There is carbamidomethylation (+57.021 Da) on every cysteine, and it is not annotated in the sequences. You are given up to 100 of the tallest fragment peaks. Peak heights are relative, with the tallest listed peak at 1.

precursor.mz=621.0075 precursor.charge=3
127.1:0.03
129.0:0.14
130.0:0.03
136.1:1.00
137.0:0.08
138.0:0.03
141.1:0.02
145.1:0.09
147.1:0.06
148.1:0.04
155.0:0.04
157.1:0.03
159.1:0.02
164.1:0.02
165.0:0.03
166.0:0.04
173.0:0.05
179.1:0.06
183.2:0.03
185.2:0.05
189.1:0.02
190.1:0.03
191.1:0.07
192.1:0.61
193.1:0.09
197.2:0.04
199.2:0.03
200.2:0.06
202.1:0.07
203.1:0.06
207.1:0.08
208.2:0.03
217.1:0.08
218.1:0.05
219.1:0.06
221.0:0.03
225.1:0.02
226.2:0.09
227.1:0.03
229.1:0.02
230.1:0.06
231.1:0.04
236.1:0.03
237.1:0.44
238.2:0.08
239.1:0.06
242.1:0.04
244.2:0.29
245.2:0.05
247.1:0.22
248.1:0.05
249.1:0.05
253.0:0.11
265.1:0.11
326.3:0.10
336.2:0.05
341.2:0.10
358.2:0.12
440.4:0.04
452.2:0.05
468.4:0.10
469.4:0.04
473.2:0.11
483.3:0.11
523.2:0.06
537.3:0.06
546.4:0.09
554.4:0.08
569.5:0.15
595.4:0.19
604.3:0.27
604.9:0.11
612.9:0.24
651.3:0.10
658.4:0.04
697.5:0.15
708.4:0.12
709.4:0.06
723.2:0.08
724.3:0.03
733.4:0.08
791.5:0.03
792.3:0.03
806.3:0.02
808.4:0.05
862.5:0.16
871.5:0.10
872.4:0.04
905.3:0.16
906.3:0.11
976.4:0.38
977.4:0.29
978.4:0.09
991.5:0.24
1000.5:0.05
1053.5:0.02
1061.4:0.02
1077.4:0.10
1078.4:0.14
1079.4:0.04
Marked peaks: Imm-Y 136.1 | y7^2 326.3 | b4 468.4 | y5 483.3 | y6 554.4 | y7 651.3 | y14^2 697.5 | y8 708.4 | y8 M+1 709.4 | b7 791.5 | y9 871.5 | y9 M+1 872.4
Leading candidate: KLIIPPEQAYGPAGGGHR [99%]
Theoretical neutral mass: 1860.0006 Da; Error: +0.0 ppm; Bonds covered: 7 of 17; Species: Mycolicibacterium smegmatis; Precursor neutral mass: 1860.001 Da; Order not shown by the fragments: K1-I4, P5-E7, Q8-A9, G14-R18

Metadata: The sample material stems from Mycolicibacterium smegmatis. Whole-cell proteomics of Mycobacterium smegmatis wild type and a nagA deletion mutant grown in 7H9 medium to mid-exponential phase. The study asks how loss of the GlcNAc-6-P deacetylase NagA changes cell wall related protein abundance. The sample: material: whole cells; medium: Middlebrook 7H9; time: mid-exponential phase (OD600 0.8); genotype: nagA deletion mutant. Digested with trypsin. Spectra from Orbitrap Fusion. Expect fragment mass errors of up to 0.5 m/z.